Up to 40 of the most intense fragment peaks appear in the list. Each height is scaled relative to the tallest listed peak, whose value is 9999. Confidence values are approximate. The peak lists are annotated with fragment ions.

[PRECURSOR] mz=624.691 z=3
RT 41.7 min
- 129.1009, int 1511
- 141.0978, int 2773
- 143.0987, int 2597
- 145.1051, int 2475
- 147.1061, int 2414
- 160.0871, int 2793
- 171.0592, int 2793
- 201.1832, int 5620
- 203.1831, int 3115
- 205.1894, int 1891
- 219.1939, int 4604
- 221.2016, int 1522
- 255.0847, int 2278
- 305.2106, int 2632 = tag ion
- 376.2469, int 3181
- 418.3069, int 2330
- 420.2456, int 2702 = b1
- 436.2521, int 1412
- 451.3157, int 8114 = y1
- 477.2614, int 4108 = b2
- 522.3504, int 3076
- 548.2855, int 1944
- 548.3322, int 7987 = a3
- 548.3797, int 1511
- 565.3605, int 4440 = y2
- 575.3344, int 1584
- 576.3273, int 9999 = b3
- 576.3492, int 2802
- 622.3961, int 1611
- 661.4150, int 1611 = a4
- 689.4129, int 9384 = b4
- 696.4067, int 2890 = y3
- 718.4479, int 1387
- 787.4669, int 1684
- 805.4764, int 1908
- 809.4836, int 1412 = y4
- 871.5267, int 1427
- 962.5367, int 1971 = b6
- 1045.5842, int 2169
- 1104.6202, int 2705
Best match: (+304.21)-DGVILC(+57.02)TLMNK(+304.21)
ID confidence: very strong
Mods: an iTRAQ 8-plex tag on the N-terminus, carbamidomethylation on C6 and an iTRAQ 8-plex tag on K11
Formula: C67[13C]14H142N20[15N]2O23S2
Share of listed intensity explained: 46%
Backbone bonds with an ion: 9 of 10
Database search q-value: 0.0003
Protein: Calponin-2 (Cnn2, Q08093)
Protein positions: 56-66
Protein's organism: Mus musculus
Measured neutral mass: 1871.051 Da
Residues the ladder does not order: L5-C6

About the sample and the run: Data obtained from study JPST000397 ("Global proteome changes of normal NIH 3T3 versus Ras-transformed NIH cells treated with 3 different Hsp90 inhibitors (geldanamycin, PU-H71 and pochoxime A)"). This one is from Mus musculus. Conditions of this sample: material: cultured fibroblast cells; time: 24 h treatment; medium: DMEM with 10% fetal bovine serum; mixed in run: normal NIH-3T3 and Ras-transformed NIH-3T3 cells treated with vehicle (DMSO), geldanamycin, PU-H71 or pochoxime A. Proteins were digested with trypsin. Instrument used: TripleTOF 5600.